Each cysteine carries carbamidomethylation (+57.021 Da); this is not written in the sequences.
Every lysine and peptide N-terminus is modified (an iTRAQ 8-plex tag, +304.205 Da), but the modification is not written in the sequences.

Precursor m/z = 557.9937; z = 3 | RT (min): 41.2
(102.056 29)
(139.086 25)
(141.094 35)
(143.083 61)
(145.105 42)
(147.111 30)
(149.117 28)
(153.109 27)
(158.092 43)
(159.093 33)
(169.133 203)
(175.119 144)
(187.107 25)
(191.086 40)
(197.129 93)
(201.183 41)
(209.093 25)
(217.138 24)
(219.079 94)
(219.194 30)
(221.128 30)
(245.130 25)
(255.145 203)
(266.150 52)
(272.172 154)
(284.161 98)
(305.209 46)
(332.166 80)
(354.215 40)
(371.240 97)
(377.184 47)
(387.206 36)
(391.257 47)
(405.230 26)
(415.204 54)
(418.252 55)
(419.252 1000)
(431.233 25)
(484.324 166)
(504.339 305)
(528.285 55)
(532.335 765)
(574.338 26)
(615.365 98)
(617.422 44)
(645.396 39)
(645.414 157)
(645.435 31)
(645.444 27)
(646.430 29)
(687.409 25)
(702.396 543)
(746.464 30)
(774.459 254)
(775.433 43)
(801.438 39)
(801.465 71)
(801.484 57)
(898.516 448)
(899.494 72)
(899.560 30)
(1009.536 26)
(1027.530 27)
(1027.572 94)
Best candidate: NLIEPVSMIVPR
Conf.: 99%
Modifications: only the fixed ones | Molecular formula: C68[13C]7H130N19[15N]O20S | Theoretical neutral mass: 1670.9696 Da | Matched intensity: 84% | Bond coverage: 11 of 11 | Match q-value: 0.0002 | Residues whose order the peaks leave open: none
Identified fragments:
* 175.119 = y1
* 272.172 = y2
* 371.240 = y3
* 484.324 = y4
* 615.365 = y5
* 702.396 = y6
* 801.465 = y7
* 898.516 = y8
* 1027.572 = y9
* 419.252 = b1
* 532.335 = b2
* 645.414 = b3
* 774.459 = b4
* 158.092 = y1-NH3
* 255.145 = y2-NH3
* 354.215 = y3-NH3
* 1009.536 = y9-H2O
* 391.257 = a1
* 504.339 = a2
* 617.422 = a3
* 169.133 = internal-PV-CO
* 187.107 = internal-VS
* 191.086 = internal-SM-CO
* 197.129 = internal-PV
* 217.138 = internal-MI-CO
* 219.079 = internal-SM
* 245.130 = internal-MI
* 266.150 = internal-PVS-H2O
* 284.161 = internal-PVS
* 332.166 = internal-SMI
* 415.204 = internal-PVSM
* 431.233 = internal-VSMI
* 528.285 = internal-PVSMI
* 102.056 = E immonium

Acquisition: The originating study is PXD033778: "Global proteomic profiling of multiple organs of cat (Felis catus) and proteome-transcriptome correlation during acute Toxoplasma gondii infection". In terms of species, the sample is from Felis catus. The sample: time: 7 days post-infection. Proteins were cut into peptides with trypsin. Measured on TripleTOF 5600.